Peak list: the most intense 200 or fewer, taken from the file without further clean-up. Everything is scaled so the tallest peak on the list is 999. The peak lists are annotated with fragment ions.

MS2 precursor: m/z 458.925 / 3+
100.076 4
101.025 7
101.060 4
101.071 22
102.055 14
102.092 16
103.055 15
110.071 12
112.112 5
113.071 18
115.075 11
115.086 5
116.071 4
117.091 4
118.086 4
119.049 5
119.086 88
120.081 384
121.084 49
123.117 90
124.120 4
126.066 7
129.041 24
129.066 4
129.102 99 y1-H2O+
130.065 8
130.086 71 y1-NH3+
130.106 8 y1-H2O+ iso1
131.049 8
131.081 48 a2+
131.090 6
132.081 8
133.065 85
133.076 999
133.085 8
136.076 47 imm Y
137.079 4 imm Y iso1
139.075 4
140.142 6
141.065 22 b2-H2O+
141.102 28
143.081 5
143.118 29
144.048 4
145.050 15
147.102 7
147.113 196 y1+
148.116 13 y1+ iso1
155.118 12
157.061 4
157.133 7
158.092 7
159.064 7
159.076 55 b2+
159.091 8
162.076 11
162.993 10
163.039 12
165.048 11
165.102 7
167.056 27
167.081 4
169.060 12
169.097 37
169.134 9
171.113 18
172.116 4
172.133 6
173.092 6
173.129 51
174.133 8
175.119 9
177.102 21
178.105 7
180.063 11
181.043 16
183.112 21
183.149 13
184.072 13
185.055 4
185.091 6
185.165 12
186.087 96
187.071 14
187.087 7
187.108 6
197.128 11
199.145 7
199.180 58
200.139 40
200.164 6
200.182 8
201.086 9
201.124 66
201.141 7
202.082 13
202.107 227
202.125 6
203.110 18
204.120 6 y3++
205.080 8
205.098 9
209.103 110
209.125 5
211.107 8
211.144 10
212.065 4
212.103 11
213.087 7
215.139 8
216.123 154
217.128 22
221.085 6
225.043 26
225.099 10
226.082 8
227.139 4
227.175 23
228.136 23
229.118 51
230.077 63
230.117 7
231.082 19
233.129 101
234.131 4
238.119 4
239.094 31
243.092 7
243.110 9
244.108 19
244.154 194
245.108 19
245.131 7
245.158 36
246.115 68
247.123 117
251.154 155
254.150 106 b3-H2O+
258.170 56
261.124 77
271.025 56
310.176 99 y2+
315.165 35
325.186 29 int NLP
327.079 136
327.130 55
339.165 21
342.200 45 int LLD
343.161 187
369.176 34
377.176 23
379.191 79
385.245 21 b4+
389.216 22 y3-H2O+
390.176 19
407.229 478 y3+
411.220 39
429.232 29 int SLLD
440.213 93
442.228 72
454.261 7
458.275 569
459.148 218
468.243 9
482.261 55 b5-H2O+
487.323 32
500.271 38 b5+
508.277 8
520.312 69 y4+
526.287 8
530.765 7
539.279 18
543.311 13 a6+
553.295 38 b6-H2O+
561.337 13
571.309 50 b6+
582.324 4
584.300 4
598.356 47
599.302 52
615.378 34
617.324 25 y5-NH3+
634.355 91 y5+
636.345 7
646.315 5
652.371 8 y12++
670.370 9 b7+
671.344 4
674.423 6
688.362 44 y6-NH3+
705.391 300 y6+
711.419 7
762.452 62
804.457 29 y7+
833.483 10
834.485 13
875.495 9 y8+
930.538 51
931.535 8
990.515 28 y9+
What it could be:
  ASLLDAVANLPYK 99%
Modifications: none
Calculated monoisotopic mass: 1373.7555 Da
Bonds covered: 11 of 12
Precursor neutral mass: 1373.753 Da
Order taken from the database: none

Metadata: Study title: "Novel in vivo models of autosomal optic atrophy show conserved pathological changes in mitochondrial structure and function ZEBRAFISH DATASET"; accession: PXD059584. Sampled organism(s): Danio rerio. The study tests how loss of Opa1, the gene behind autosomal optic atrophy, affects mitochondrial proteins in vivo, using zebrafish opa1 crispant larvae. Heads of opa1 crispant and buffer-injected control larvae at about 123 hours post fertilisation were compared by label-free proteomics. Sample details: material: larval heads. The proteins underwent trypsin digestion. Instrument = Q Exactive. These are deconvoluted peaks, so an ion of higher charge, the precursor included, can appear at its 1+ m/z.